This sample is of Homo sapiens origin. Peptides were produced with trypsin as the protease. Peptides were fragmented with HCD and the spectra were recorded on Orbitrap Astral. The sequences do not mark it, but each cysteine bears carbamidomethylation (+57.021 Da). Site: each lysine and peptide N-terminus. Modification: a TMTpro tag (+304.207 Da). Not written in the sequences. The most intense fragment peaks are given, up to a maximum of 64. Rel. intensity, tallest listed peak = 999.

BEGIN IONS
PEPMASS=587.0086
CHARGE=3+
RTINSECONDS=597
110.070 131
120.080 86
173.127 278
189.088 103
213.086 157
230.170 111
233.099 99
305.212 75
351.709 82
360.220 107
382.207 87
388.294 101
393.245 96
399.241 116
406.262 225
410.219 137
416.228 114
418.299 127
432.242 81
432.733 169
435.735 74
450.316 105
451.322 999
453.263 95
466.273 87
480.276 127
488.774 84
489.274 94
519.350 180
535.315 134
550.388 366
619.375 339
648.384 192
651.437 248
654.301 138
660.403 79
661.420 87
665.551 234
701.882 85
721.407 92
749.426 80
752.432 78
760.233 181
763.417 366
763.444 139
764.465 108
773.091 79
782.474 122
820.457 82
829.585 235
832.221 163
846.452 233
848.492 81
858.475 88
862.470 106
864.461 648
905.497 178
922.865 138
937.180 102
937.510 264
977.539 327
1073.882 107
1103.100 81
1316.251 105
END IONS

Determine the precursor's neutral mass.
1758.004 Da [(m/z − 1.00728) × 3].

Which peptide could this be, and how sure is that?
TIEDTLMTVK, 99%

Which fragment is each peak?
451.32 [y1], 550.39 [y2], 651.44 [y3], 782.47 [y4], 406.26 [b1], 519.35 [b2], 648.38 [b3], 763.42 [b4], 864.46 [b5], 977.54 [b6], 764.47 [y4-H2O], 846.45 [b5-H2O], 305.21 [tag ion]

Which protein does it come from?
Arfaptin-1 (ARFIP1, P53367), residues 249 to 258.

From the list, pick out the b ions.
b1, b2, b3, b4, b5 and b6.

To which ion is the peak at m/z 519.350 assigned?
You are looking at b2 at m/z 519.350, which corresponds to the first 2 residues (TI), charge 1+.

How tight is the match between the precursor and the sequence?
The theoretical value, m/z 587.0104, yields a relative error of -3.1 ppm.